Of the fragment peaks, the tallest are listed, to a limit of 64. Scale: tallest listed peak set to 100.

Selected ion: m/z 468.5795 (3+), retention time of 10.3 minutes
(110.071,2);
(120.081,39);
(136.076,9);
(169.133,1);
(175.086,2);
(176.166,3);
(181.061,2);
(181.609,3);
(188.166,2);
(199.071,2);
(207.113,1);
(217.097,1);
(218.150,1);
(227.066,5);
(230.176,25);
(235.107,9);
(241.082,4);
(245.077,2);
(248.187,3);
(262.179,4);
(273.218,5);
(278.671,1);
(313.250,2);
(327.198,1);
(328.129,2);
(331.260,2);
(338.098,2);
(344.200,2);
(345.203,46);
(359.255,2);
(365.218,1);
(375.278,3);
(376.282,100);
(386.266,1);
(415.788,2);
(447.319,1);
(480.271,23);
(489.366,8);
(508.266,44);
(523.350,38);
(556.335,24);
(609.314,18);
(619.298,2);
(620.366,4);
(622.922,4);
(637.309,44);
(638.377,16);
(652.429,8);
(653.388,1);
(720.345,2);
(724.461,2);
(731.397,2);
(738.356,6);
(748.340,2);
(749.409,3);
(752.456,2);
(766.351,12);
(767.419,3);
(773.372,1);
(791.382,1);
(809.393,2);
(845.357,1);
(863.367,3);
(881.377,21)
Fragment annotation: y1 at 376.282 | y2 at 523.350 | y2^2+ at 262.179 | y3 at 638.377 | y4 at 767.419 | b1 at 345.203 | b2 at 508.266 | b3 at 637.309 | b4 at 766.351 | b5 at 881.377 | y1-NH3 at 359.255 | y3-H2O at 620.366 | y4-H2O at 749.409 | b3-H2O at 619.298 | b4-H2O at 748.340 | b5-H2O at 863.367 | a2 at 480.271 | a3 at 609.314 | a4 at 738.356 | Imm-F at 120.081 | Imm-Y at 136.076
Ranked matches:
#1 (tmt)-DYEEDFK(tmt) (confidence 99%)
PTMs: a TMT 6/10/11-plex tag on the N-terminus and a TMT 6/10/11-plex tag on K7; Elemental formula: C58[13C]8H96N10[15N]2O21; Theoretical neutral mass: 1402.7022 Da; Error: +10.3 ppm; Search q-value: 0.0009; From protein: Protein YihD (yihD, P0ADQ1); Location: 71-77; Taxon: Escherichia coli

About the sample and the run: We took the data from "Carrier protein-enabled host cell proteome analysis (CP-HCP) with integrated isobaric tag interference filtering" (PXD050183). The sample originates from Escherichia coli. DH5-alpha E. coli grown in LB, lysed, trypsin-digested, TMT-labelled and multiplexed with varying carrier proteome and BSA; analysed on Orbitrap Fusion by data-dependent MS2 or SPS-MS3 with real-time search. Sample conditions: strain: DH5-alpha; material: cell lysate digest; medium: LB broth. Digestion enzyme: trypsin. Recorded with HCD fragmentation (instrument: Orbitrap Fusion).